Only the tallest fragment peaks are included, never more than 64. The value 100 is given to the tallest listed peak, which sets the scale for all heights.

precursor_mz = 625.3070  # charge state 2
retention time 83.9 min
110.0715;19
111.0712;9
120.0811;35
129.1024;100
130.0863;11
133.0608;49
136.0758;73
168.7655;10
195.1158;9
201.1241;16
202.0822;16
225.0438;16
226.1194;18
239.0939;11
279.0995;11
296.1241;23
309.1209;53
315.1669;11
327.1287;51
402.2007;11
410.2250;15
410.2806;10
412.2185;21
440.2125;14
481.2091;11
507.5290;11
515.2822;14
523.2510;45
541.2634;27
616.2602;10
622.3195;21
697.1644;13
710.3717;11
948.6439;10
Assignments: y1 at 133.0608, imm Y at 136.0758, TV internal at 201.1241, SN internal at 202.0822, y2-NH3 at 279.0995, y2 at 296.1241, b3-H2O at 309.1209, SNI internal at 315.1669, b3 at 327.1287, TVSN internal at 402.2007, a4 at 412.2185, b4 at 440.2125, y4 at 523.2510, b5 at 541.2634, b6-H2O at 622.3195
Proposed peptide: [Gln->pyro-Glu]-QSQITVSNIYN
Estimated confidence: confident, 99%
Competing matches: none in contention
Modifications: cyclisation to pyroglutamate on the N-terminus
Calculated monoisotopic mass: 1248.5986 Da
Error: +0.7 ppm
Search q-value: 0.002
Species: Mus musculus

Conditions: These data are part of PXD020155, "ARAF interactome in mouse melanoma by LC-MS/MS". The specimen is from Mus musculus. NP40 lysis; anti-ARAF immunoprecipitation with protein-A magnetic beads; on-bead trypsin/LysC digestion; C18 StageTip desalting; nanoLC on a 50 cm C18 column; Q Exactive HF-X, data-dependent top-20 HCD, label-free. Sample details: strain: NRAS-mutated mouse melanoma cells; material: cultured melanoma cells; medium: HAM F-12 with 10% fetal bovine serum; extract: anti-ARAF immunoprecipitation, on-bead tryptic digest. The enzyme used for digestion was trypsin. How were the spectra acquired? On Q Exactive HF-X, using HCD.